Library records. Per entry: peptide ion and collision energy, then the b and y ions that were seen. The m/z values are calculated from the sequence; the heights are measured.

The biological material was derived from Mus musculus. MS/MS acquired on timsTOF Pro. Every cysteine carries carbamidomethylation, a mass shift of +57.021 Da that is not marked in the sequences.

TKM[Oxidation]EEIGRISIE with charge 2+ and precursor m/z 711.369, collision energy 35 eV
348.1765 61 y3
506.2279 59 b4
635.2705 66 b5
674.3832 100 y6
787.4672 50 y7
916.5098 96 y8
961.4772 12 b8
1045.5524 64 y9
1074.5612 50 b9

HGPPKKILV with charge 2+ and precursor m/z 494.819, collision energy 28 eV
344.2544 28 y3
389.1932 6 b4
472.3493 21 y4
517.2881 63 b5
600.4443 20 y5
645.3831 73 b6
697.4971 38 y6
758.4672 44 b7
794.5499 100 y7
851.5713 96 y8
871.5512 27 b8

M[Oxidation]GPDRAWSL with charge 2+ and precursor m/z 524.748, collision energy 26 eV
405.2133 20 y3
417.1439 45 b4
476.2504 37 y4
573.2449 24 b5
632.3515 34 y5
644.2820 83 b6
747.3784 55 y6
830.3614 100 b7
844.4312 61 y7
901.4526 98 y8
917.3934 29 b8

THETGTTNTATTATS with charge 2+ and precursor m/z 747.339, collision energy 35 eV
368.1565 35 b3
379.1823 40 y4
469.2041 55 b4
480.2300 100 y5
526.2256 28 b5
627.2733 53 b6
652.3148 54 y7
728.3210 43 b7
842.3639 78 b8
867.4054 18 y9
943.4116 15 b9
1014.4487 30 b10

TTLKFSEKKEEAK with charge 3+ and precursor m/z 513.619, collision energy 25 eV
444.2816 14 b4
476.2351 23 y4
532.3110 73 b9²⁺
548.2877 38 y9²⁺
591.3501 15 b5
596.8323 35 b10²⁺
604.3301 34 y5
612.3351 78 y10²⁺
661.3535 62 b11²⁺
668.8772 100 y11²⁺
678.3821 38 b6
696.8721 59 b12²⁺
719.4010 62 y12²⁺
732.4250 22 y6
807.4247 27 b7
861.4677 44 y7
935.5197 21 b8
1095.5681 33 y9

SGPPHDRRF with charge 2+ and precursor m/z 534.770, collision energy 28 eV
322.1874 14 y2
339.1663 16 b4
476.2252 18 b5
478.2885 100 y3
591.2521 81 b6
593.3154 22 y4
730.3743 6 y5
747.3533 19 b7
827.4271 32 y6
924.4799 6 y7

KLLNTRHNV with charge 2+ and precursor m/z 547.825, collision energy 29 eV
355.2704 41 b3
369.1881 71 y3
469.3133 100 b4
626.3369 28 y5
726.4621 49 b6
740.3798 42 y6
853.4639 93 y7
863.5210 47 b7
966.5479 29 y8

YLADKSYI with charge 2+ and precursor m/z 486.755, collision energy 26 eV
295.1652 21 y2
382.1973 40 y3
510.2922 27 y4
591.3137 20 b5
625.3192 39 y5
678.3457 13 b6
696.3563 100 y6
809.4404 52 y7
841.4091 23 b7

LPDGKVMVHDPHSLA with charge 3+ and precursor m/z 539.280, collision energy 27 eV
326.1711 32 b3
388.6879 37 y7²⁺
427.2299 64 y4
438.2221 34 y8²⁺
489.2655 40 b9²⁺
511.2875 34 b5
524.2827 100 y5
546.7789 63 b10²⁺
553.2766 52 y10²⁺
610.3559 27 b6
639.3097 61 y6
645.8348 69 y12²⁺
663.8348 55 b12²⁺
703.3483 79 y13²⁺
707.3508 74 b13²⁺
741.3964 32 b7
751.8746 57 y14²⁺
776.3686 44 y7
840.4648 7 b8
875.4370 15 y8
1006.4775 31 y9
1092.5507 37 b10

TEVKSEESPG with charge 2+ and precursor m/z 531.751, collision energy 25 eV
330.1660 65 b3
518.2093 18 y5
545.2930 45 b5
674.3356 56 b6
733.3363 52 y7
803.3781 63 b7
832.4047 41 y8
890.4102 100 b8